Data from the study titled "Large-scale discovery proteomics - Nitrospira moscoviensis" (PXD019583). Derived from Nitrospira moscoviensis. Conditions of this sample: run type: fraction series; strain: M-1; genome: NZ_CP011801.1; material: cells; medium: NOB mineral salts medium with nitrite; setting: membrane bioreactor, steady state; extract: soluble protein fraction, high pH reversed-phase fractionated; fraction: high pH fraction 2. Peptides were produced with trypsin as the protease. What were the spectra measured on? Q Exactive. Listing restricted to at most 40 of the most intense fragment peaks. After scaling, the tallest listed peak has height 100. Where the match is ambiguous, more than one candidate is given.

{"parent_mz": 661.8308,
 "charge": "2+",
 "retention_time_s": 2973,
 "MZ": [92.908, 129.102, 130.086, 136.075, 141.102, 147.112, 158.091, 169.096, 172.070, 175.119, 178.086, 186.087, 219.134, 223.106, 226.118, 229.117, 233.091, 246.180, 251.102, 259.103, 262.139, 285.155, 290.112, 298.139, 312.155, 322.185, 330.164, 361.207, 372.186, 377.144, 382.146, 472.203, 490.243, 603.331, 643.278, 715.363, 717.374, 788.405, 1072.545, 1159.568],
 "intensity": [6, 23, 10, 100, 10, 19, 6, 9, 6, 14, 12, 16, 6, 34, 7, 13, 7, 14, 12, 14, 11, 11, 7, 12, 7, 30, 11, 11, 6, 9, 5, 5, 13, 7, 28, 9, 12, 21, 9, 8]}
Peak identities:
y1 147.112
y2 246.180
y3 361.207
y4 490.243
y5 603.331
y6 717.374
y7 788.405
y10 1072.545
y11 1159.568
b2 251.102
y1-H2O 129.102
y1-NH3 130.086
b2-H2O 233.091
b3-H2O 290.112
a2 223.106
int(AN-CO) 158.091
int(GN) 172.070
int(AN) 186.087
int(SGN) 259.103
int(GNL) 285.155
int(SGNL) 372.186
int(NLED) 472.203
immonium Y 136.075
Candidate sequences:
1. YSGNLANLEDVK (secure, 99%)
PTMs: none
Elemental formula: C57H91N15O21
Monoisotopic mass: 1321.6514 Da
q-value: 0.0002
Source protein: dTDP-glucose 4,6-dehydratase (rmlB, A0A0K2GGY4)
Observed mass: 1321.647 Da
Residues the ladder does not order: G3-L5